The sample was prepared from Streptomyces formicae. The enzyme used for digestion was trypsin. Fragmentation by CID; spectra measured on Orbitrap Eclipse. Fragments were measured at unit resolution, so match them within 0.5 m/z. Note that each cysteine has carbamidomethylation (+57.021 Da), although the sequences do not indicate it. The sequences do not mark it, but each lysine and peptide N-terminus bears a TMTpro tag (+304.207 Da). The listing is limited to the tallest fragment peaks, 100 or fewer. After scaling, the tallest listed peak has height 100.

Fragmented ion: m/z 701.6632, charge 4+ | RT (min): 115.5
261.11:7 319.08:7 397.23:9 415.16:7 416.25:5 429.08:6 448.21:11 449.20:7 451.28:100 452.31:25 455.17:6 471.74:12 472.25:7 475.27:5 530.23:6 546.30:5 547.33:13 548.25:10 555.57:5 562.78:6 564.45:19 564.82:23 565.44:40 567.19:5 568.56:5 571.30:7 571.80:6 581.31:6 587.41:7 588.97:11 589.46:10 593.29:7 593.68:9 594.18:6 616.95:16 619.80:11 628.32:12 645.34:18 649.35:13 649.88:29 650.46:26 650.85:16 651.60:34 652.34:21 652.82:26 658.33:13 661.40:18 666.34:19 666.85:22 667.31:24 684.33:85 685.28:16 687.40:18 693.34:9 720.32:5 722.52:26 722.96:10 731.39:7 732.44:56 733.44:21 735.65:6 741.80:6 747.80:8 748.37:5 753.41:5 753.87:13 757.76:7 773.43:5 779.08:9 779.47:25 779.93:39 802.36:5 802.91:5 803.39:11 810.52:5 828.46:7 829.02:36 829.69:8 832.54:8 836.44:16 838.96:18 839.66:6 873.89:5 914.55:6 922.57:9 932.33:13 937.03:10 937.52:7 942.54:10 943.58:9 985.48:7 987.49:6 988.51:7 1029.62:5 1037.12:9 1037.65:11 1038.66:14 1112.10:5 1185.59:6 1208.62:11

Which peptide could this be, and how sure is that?
LGADAPLDAGILTVEDIIASIK (0.99)

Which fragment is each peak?
451.28: y1, 732.44: b5, 651.60: y3, 649.88: b11^2, 722.52: y4, 452.31: y1 13C, 733.44: b5 13C, 564.45: y2, 661.40: b4, 942.54: b7, 1185.59: b10, 914.55: a7, 1029.62: a8, 546.30: b3, 753.41: y11^2, 475.27: b2